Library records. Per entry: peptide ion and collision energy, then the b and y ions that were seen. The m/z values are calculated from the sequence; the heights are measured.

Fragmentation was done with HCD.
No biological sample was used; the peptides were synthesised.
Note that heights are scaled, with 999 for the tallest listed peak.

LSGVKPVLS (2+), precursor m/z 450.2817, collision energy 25
106.050	340	y1+
201.123	340	b2+
219.134	170	y2+
258.145	20	b3+
341.218	60	b7++
357.213	70	b4+
397.760	70	b8++
415.255	130	y4+
485.308	30	b5+
543.350	130	y5+
642.419	40	y6+
681.429	999	b7+
699.440	599	y7+
786.472	559	y8+
794.513	519	b8+

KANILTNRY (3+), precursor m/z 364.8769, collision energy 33
182.081	80	y1+
200.139	170	b2+
314.182	200	b3+
338.182	50	y2+
427.266	350	b4+
452.225	200	y3+
540.350	20	b5+
553.273	999	y4+
666.357	60	y5+

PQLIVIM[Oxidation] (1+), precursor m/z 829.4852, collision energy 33
166.053	70	y1+
226.119	529	b2+
279.137	120	y2+
339.203	999	b3+
378.206	40	y3+
452.287	549	b4+
491.290	30	y4+
551.355	340	b5+
604.374	10	y5+
664.439	70	b6+

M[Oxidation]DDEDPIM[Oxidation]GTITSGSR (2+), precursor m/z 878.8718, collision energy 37
175.119	192	y1+
262.151	58	y2+
263.070	596	b2+
319.172	173	y3+
378.097	500	b3+
406.204	346	y4+
463.224	38	y9++
507.139	173	b4+
507.252	500	y5+
568.292	115	y11++
620.336	327	y6+
622.166	192	b5+
721.384	154	y7+
778.405	999	y8+
832.303	38	b7+
925.441	365	y9+
1038.525	58	y10+
1135.578	423	y11+
1250.604	58	y12+

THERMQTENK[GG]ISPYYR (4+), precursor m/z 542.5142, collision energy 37
175.119	230	y1+
239.114	200	b2+
299.653	220	y4++
328.153	30	b5++
338.182	100	y2+
368.156	40	b3+
392.182	100	b6++
442.706	90	b7++
501.246	210	y3+
507.227	120	b8++
524.258	40	b4+
564.249	280	b9++
598.298	939	y4+
685.330	999	y5+
783.357	90	b6+
798.414	120	y6+
1013.447	110	b8+
1127.490	90	b9+

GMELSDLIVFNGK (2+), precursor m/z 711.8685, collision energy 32
147.113	90	y1+
189.069	999	b2+
204.134	200	y2+
318.112	759	b3+
318.177	420	y3+
431.196	90	b4+
465.246	849	y4+
518.228	50	b5+
564.314	869	y5+
633.255	50	b6+
677.398	440	y6+
746.339	80	b7+
790.482	240	y7+
859.423	40	b8+
905.509	300	y8+
992.541	859	y9+
1105.625	320	y10+
1234.668	110	y11+

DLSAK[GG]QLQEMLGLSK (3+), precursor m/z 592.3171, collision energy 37
147.113	470	y1+
229.118	719	b2+
234.145	939	y2+
316.150	210	b3+
347.229	210	y3+
404.250	999	y4+
517.334	679	y5+
648.375	649	y6+
694.882	180	y11++
757.384	130	b6+
777.417	649	y7+
905.476	480	y8+
1018.560	529	y9+
1146.619	340	y10+

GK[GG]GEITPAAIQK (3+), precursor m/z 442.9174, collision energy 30
147.113	90	y1+
243.619	10	b4++
275.171	150	y2+
300.167	100	b2+
314.195	709	y6++
350.685	50	b6++
357.188	30	b3+
364.719	30	y7++
388.255	90	y3+
459.293	200	y4+
486.231	150	b4+
514.293	30	y10++
530.330	270	y5+
599.315	310	b5+
627.382	999	y6+
700.362	120	b6+
728.430	70	y7+

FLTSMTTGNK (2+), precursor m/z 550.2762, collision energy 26
147.113	30	y1+
261.156	280	y2+
318.177	30	y3+
362.207	60	b3+
419.225	30	y4+
420.200	40	y8++
476.742	10	y9++
520.273	80	y5+
651.313	80	y6+
738.345	220	y7+
839.393	999	y8+
952.477	70	y9+

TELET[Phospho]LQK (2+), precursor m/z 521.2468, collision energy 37
147.113	420	y1+
231.098	999	b2+
275.171	270	y2+
388.255	190	y3+
698.312	80	y5+
811.396	150	y6+

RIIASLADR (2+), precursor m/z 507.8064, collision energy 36
175.119	999	y1+
270.192	30	b2+
290.146	30	y2+
361.183	20	y3+
383.277	40	b3+
454.314	50	b4+
474.267	30	y4+
541.346	170	b5+
561.299	90	y5+
632.336	190	y6+
654.430	190	b6+
725.467	150	b7+
745.420	330	y7+
840.494	529	b8+
858.504	340	y8+

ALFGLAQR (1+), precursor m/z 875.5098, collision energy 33
175.119	999	y1+
185.128	150	b2+
303.178	140	y2+
332.197	100	b3+
374.215	140	y3+
389.218	929	b4+
487.299	90	y4+
502.302	370	b5+
544.320	110	y5+
573.340	260	b6+
691.389	110	y6+
701.398	80	b7+